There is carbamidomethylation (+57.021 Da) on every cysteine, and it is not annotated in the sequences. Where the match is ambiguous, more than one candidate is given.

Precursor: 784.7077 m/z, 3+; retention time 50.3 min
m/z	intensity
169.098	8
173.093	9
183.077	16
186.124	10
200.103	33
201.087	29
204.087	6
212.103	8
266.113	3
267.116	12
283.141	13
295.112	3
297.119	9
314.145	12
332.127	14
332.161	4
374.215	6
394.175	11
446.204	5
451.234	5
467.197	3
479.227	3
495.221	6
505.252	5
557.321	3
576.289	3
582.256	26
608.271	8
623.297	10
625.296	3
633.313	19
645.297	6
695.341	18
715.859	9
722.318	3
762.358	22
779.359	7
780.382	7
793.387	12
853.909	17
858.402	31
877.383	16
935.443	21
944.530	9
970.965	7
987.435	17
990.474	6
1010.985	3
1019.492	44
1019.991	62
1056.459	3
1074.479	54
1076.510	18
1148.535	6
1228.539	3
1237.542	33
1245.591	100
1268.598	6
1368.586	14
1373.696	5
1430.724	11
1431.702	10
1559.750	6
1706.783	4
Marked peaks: 374.22 (y4) | 505.25 (y5 +M) | 576.29 (y6 +A) | 633.31 (y7 +G) | 762.36 (y8 +E) | 877.38 (y9 +D) | 990.47 (y10 +L) | 1148.54 (y12 +AS) | 1245.59 (y13 +P) | 623.30 (y13^2) | 1373.70 (y14 +K) | 1430.72 (y15 +G) | 715.86 (y15^2) | 1559.75 (y16 +E) | 780.38 (y16^2) | 853.91 (y17^2 +F) | 935.44 (y18^2 +Y) | 970.97 (y19^2 +A) | 1019.49 (y20^2 +P) | 1076.51 (y21^2 +N) | 200.10 (b2 +AQ) | 314.15 (b3 +N) | 645.30 (b6 +PAY) | 1010.99 (y20-NH3^2) | 183.08 (b2-NH3) | 297.12 (b3-NH3) | 394.18 (b4-NH3) | 169.10 (int. PA) | 186.12 (int. GK) | 212.10 (int. NP) | 283.14 (int. NPA) | 332.16 (int. PAY) | 446.20 (int. NPAY) | 479.23 (int. PAYF) | 608.27 (int. PAYFE) | 1019.99 (y20^2+i)
Ranking:
1) AQNPAYFEGKPASLDEGAMAGAR selected as M+1: 90%
Modifications: none
Chemical formula: C101H155N29O34S
Theoretical neutral mass: 2350.1012 Da
Intensity explained: 61%
Protein match: IQ motif and SEC7 domain-containing protein 2 (IQSEC2, Q5JU85)
Measured neutral mass: 2351.101 Da (M+1 peak)
Order not shown by the fragments: A1-Q2, A12-S13, A20-R23

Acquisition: Origin (species): Homo sapiens. Sample details: strain: U2OS; treatment: untreated; time: 0 h; extract: His10-SUMO-2 conjugate purification (denaturing). Digestion: trypsin. The technique used to fragment the peptides was HCD.